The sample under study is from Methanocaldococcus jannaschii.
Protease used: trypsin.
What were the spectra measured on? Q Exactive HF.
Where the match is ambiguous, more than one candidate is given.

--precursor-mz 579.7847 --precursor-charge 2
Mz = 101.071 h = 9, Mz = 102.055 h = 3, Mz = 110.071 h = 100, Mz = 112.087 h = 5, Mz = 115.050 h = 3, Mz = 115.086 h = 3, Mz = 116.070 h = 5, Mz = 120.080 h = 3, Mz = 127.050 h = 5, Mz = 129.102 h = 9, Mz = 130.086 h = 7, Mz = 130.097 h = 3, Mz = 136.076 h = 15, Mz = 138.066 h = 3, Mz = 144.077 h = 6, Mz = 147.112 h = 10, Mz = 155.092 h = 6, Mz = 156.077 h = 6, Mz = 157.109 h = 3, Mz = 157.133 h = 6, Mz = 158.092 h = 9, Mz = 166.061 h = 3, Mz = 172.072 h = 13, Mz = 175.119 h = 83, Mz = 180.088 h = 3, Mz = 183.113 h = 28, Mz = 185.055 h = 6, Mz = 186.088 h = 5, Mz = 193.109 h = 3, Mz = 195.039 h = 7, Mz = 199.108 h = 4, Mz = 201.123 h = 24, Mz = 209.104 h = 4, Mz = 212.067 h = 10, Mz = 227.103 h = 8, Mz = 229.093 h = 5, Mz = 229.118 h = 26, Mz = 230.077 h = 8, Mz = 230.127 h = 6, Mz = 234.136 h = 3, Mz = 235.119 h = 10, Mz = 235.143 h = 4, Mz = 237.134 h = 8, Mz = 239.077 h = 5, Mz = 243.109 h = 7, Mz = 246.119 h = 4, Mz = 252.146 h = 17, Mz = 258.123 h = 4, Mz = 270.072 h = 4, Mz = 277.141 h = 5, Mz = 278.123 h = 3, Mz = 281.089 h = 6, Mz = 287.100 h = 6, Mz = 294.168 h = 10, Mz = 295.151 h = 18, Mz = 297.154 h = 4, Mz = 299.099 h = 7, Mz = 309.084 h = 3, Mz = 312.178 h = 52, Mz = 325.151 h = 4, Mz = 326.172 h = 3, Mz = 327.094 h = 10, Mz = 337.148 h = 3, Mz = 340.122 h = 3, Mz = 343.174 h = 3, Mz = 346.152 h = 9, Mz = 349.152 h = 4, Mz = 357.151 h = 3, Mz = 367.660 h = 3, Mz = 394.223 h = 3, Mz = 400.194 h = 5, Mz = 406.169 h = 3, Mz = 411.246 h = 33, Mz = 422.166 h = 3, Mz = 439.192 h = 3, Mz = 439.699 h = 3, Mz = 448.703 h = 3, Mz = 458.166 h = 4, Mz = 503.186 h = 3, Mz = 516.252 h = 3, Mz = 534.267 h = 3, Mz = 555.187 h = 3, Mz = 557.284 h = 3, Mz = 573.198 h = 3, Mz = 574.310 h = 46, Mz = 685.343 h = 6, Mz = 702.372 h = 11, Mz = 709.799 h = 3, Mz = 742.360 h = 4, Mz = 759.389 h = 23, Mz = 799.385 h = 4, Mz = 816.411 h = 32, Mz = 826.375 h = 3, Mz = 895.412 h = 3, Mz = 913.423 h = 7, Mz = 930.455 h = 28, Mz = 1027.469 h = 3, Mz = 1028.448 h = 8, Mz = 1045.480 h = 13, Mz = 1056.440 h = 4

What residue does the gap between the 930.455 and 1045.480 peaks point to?
A residue mass of 115.027, that of aspartate (D), matches the observed gap of 115.025.

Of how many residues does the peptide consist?
10 residues.

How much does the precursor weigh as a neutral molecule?
(m/z − 1.00728) × 2 = 1157.555 Da.

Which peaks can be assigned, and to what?
175.119 [y_1], 312.178 [y_2], 411.246 [y_3], 574.310 [y_4], 702.372 [y_5], 759.389 [y_6], 816.411 [y_7], 930.455 [y_8], 1045.480 [y_9], 229.118 [b_2], 157.109 [y_1-H2O], 158.092 [y_1-NH3], 294.168 [y_2-H2O], 295.151 [y_2-NH3], 394.223 [y_3-NH3], 557.284 [y_4-NH3], 685.343 [y_5-NH3], 343.174 [y_5-NH3²⁺], 742.360 [y_6-NH3], 799.385 [y_7-NH3], 400.194 [y_7-NH3²⁺], 913.423 [y_8-NH3], 1027.469 [y_9-H2O], 1028.448 [y_9-NH3], 325.151 [b_3-H2O], 439.192 [b_5-H2O], 201.123 [a_2], 115.050 [int(GG)], 144.077 [int(NG-CO)], 172.072 [int(NG)], 186.088 [int(GQ)], 229.093 [int(NGG)], 230.077 [int(DN)], 237.134 [int(VH)], 243.109 [int(GGQ)], 287.100 [int(DNG)], 349.152 [int(GQY)], 357.151 [int(NGGQ)], 406.169 [int(GGQY)], 101.071 [Q immonium], 110.071 [H immonium], 112.087 [R-NH3 immonium], 136.076 [Y immonium]

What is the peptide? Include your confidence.
LDNGGQYVHR, 0.99

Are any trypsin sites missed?
Missed sites: 0.

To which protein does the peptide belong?
GMP synthase [glutamine-hydrolyzing] subunit A (guaAA, Q58970), residues 5 to 14.

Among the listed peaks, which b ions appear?
b2.

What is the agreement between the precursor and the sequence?
The expected m/z is 579.7862, making the error -2.5 ppm.